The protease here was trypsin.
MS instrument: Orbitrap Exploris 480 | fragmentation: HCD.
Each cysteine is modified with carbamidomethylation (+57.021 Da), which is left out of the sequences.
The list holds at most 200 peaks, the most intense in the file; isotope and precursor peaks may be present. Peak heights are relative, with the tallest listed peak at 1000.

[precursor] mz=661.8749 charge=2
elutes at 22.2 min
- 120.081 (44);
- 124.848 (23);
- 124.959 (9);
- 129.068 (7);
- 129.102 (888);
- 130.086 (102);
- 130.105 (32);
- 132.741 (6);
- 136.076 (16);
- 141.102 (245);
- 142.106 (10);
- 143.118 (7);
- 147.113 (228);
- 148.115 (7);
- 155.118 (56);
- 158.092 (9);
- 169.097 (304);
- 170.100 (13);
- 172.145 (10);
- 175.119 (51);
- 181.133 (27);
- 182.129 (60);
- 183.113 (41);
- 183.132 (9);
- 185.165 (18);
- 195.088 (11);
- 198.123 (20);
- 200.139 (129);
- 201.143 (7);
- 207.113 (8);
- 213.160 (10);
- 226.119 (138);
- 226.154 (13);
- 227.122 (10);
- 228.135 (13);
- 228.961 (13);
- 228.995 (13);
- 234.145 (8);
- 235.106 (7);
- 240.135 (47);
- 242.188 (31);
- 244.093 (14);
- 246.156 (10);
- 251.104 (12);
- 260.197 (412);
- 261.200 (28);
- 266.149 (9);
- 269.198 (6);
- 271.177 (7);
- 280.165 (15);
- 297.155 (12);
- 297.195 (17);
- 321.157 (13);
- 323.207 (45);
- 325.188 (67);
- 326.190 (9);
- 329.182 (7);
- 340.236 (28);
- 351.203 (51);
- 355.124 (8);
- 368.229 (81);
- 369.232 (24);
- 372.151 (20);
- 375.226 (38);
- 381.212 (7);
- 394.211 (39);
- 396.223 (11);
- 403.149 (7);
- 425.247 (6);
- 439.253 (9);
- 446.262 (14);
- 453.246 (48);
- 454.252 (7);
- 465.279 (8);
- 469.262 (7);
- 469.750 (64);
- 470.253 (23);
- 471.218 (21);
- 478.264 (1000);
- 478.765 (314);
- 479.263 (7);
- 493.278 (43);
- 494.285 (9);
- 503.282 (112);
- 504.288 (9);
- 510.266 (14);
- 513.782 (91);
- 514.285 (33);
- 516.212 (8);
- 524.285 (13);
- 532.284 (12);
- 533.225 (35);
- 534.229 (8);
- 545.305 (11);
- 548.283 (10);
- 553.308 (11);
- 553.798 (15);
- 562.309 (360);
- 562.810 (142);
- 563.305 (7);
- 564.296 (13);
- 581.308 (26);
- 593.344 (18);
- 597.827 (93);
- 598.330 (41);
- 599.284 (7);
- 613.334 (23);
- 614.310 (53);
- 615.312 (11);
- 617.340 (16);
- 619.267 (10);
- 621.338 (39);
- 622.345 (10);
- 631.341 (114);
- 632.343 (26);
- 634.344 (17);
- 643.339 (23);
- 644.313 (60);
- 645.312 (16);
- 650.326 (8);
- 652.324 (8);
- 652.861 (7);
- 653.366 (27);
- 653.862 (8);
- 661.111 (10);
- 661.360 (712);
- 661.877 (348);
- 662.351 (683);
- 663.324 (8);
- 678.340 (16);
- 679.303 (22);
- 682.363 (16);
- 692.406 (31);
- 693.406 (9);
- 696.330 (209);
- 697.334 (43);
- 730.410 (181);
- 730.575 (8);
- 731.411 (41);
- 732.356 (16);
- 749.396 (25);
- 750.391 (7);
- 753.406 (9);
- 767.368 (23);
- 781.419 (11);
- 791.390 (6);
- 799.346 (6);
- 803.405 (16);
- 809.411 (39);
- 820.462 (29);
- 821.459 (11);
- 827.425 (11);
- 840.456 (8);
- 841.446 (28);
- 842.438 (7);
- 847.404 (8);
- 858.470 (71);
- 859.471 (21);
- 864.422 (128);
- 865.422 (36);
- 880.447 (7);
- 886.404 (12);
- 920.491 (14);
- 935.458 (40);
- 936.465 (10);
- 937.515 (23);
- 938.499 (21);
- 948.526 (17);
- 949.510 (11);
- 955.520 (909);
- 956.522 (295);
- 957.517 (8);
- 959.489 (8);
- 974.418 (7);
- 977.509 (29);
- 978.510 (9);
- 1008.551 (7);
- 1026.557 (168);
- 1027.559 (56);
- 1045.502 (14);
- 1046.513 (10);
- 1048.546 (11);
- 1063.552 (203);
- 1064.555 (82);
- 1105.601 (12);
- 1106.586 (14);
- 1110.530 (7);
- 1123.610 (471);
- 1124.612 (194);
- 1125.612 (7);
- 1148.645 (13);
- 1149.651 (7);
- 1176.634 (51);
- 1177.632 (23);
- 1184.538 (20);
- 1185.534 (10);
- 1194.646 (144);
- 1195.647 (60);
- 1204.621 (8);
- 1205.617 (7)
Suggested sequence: KAPAPQVQGADLK [almost certain]
Molecular formula: C58H99N17O18
Error: -0.1 ppm
Share of listed intensity explained: 76%
Cleavages seen: 12 of 12
Precursor neutral mass: 1321.735 Da
Marked peaks:
129.102,y1-H2O
130.086,y1-NH3
130.105,y1-H2O M+1
141.102,int. AP-CO
142.106,int. AP-CO M+1
147.113,y1
148.115,y1 M+1
169.097,int. AP
170.100,int. AP M+1
172.145,a2
182.129,b2-H2O
183.113,b2-NH3
183.132,b2-H2O M+1
198.123,int. PQ-CO
200.139,b2
201.143,b2 M+1
226.119,int. PQ
227.122,int. PQ M+1
228.135,int. QV
240.135,int. APA
242.188,y2-H2O
244.093,int. GAD
260.197,y2
261.200,y2 M+1
266.149,int. PAP
269.198,a3
280.165,b3-NH3
297.155,int. APQ
297.195,b3
325.188,int. PQV
326.190,int. PQV M+1
340.236,a4
351.203,b4-NH3
368.229,b4
369.232,b4 M+1
372.151,int. QGAD
375.226,y3
394.211,int. PAPQ
396.223,int. APQV
439.253,b9²⁺
446.262,y4
453.246,int. PQVQ
454.252,int. PQVQ M+1
465.279,b5
469.262,y9-H2O²⁺
469.750,y9-NH3²⁺
470.253,y9-NH3²⁺ M+1
478.264,y9²⁺
478.765,y9²⁺ M+1
479.263,y9²⁺ M+2
493.278,int. PAPQV
494.285,int. PAPQV M+1
503.282,y5
504.288,y5 M+1
510.266,int. PQVQG
513.782,y10²⁺
514.285,y10²⁺ M+1
532.284,b11²⁺
553.308,y11-H2O²⁺
553.798,y11-NH3²⁺
562.309,y11²⁺
562.810,y11²⁺ M+1
581.308,int. PQVQGA
593.344,b6
597.827,y12²⁺
598.330,y12²⁺ M+1
613.334,y6-H2O
614.310,y6-NH3
615.312,y6-NH3 M+1
621.338,int. PAPQVQ
622.345,int. PAPQVQ M+1
631.341,y6
632.343,y6 M+1
653.366,parent-NH3²⁺
653.862,parent-NH3²⁺ M+1
661.877,parent²⁺
692.406,b7
693.406,b7 M+1
730.410,y7
731.411,y7 M+1
820.462,b8
821.459,b8 M+1
840.456,y8-H2O
841.446,y8-NH3
858.470,y8
859.471,y8 M+1
937.515,y9-H2O
938.499,y9-NH3
948.526,b10
955.520,y9
956.522,y9 M+1
957.517,y9 M+2
1008.551,y10-H2O
1026.557,y10
1027.559,y10 M+1
1063.552,b11
1064.555,b11 M+1
1105.601,y11-H2O
1106.586,y11-NH3
1123.610,y11
1124.612,y11 M+1
1125.612,y11 M+2
1148.645,a12
1149.651,a12 M+1
1176.634,b12
1177.632,b12 M+1
1194.646,y12
1195.647,y12 M+1